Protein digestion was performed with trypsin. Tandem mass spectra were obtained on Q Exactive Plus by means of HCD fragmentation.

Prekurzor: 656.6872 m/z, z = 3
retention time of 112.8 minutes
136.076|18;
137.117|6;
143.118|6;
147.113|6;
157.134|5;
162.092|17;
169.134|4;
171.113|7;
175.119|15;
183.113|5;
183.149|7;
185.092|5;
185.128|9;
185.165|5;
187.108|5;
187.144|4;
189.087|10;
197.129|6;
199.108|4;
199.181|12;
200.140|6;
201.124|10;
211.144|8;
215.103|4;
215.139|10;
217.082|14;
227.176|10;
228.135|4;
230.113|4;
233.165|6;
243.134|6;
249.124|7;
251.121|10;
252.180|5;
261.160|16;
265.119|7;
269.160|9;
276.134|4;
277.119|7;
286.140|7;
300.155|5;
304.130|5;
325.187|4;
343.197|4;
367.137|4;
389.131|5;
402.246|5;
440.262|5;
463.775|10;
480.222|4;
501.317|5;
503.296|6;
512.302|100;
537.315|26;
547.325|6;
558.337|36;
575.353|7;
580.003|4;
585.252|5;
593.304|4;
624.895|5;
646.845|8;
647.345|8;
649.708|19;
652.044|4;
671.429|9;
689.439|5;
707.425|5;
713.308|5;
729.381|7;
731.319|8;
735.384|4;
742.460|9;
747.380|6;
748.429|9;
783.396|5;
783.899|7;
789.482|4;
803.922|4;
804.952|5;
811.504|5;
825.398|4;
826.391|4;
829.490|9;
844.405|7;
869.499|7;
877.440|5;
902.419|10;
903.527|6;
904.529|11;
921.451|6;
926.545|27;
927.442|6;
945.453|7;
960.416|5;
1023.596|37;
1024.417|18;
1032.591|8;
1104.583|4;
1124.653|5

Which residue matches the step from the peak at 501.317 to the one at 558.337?
Peak-to-peak difference 57.020; matches glycine (G), residue mass 57.021.

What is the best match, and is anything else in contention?
- SEGDLTQITPPSALGVQVR (confidence 0.99)

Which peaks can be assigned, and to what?
y1 +R (175.119) | y3 +QV (402.246) | y4 +V (501.317) | y5 +G (558.337) | y7 +AL (742.460) | y8 +S (829.490) | y9 +P (926.545) | y9++ (463.775) | y10 +P (1023.596) | y10++ (512.302) | y11 +T (1124.653) | b2 +SE (217.082) | b4 +GD (389.131) | b7 +LTQ (731.319) | b8 +I (844.405) | b9 +T (945.453) | y10-H2O++ (503.296) | b6-H2O (585.252) | b7-H2O (713.308) | b8-H2O (826.391) | b9-H2O (927.442) | a2 (189.087) | internal GDL (286.140) | internal LTQ-H2O (325.187) | internal LTQ (343.197)

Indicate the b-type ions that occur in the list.
b2, b4, b7, b8 and b9.

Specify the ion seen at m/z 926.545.
mz=926.545; ion=y9; description=the last 9 residues (PSALGVQVR), charge 1+

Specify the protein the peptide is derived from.
2-hydroxyacyl-CoA lyase (Hacl, Q7K3B7), residues 489 to 507.

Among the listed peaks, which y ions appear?
y1, y3, y4, y5, y7, y8, y9, y10 and y11.